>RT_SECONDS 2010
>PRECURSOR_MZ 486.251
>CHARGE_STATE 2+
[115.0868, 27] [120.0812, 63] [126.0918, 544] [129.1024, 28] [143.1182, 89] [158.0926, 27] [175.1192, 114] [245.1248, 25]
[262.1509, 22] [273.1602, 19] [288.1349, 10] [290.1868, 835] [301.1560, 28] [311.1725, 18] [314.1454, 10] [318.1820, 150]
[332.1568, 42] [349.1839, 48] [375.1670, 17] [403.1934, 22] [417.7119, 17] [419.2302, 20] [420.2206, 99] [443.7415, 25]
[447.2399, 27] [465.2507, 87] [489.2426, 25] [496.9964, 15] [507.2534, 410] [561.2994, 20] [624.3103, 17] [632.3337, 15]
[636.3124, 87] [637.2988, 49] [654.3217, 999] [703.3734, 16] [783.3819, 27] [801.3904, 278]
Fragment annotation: 175.1192 is y1 +R; 262.1509 is y2 +S; 349.1839 is y3 +S; 420.2206 is y4 +A; 507.2534 is y5 +S; 654.3217 is y6 +F; 801.3904 is y7 +F; 318.1820 is b2 +[Acetyl]-KF; 465.2507 is b3 +F; 158.0926 is y1-NH3; 245.1248 is y2-NH3; 332.1568 is y3-NH3; 403.1934 is y4-NH3; 489.2426 is y5-H2O; 636.3124 is y6-H2O; 637.2988 is y6-NH3; 783.3819 is y7-H2O; 301.1560 is b2-NH3; 447.2399 is b3-H2O; 143.1182 is a1; 290.1868 is a2; 120.0812 is immonium F
Top candidate: [Acetyl]-KFFSASSR - 99%
Source protein: Rab5 GDP/GTP exchange factor (RABGEF1, Q9UJ41) | Position in protein: 103-110 | Stretches of unproven order: none

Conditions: The sample material stems from Homo sapiens. The proteins were cleaved with trypsin. Fragmentation was carried out by HCD.